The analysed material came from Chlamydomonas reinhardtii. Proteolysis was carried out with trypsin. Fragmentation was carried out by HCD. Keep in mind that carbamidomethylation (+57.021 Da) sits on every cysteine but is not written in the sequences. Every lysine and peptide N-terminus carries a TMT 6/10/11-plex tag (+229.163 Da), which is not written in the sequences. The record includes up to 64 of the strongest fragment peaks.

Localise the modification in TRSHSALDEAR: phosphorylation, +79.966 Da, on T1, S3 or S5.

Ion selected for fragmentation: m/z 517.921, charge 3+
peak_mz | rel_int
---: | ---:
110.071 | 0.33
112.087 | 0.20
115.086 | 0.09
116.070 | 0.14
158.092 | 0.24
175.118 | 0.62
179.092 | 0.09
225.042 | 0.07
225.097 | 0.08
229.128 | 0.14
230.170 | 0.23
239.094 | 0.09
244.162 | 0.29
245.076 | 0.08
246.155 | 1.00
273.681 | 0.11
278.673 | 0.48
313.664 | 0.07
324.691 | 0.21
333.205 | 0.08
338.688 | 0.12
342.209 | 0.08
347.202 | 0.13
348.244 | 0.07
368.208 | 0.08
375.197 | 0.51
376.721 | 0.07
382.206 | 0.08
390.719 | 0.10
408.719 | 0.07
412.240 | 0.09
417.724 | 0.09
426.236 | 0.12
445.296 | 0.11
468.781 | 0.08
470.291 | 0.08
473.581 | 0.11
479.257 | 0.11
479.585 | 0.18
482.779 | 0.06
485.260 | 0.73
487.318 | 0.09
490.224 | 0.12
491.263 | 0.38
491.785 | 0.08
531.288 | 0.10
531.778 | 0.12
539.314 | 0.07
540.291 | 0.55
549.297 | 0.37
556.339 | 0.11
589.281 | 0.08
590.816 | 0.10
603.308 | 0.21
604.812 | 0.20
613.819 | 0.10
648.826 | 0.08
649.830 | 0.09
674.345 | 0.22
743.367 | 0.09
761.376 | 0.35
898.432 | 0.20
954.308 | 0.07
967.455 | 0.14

The modification is located at S3, i.e. TRS(ph)HSALDEAR. Compatible with b2++ at 244.162 and b2 at 487.318: S3. Not compatible: T1. Placement on S3 fits y7 at 761.376 and y8 at 898.432; placement on S5 does not.

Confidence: confident
Peak assignments: 110.071 immonium H | 112.087 immonium R-NH3 | 158.092 y1-NH3 | 175.118 y1 | 225.097 internal HS | 229.128 y2-NH3 | 230.170 tag ion | 244.162 b2++ | 245.076 internal DE | 246.155 y2 | 278.673 b3-H3PO4++ | 347.202 b4-H3PO4++ | 375.197 y3 | 390.719 b5-H3PO4++ | 426.236 b6-H3PO4++ | 470.291 b2-NH3 | 482.779 b7-H3PO4++ | 485.260 precursor-H3PO4+++ | 487.318 b2 | 490.224 y4 | 540.291 b8-H3PO4++ | 556.339 b3-H3PO4 | 589.281 b8++ | 603.308 y5 | 604.812 b9-H3PO4++ | 674.345 y6 | 743.367 y7-H2O | 761.376 y7 | 898.432 y8 | 967.455 y9-H3PO4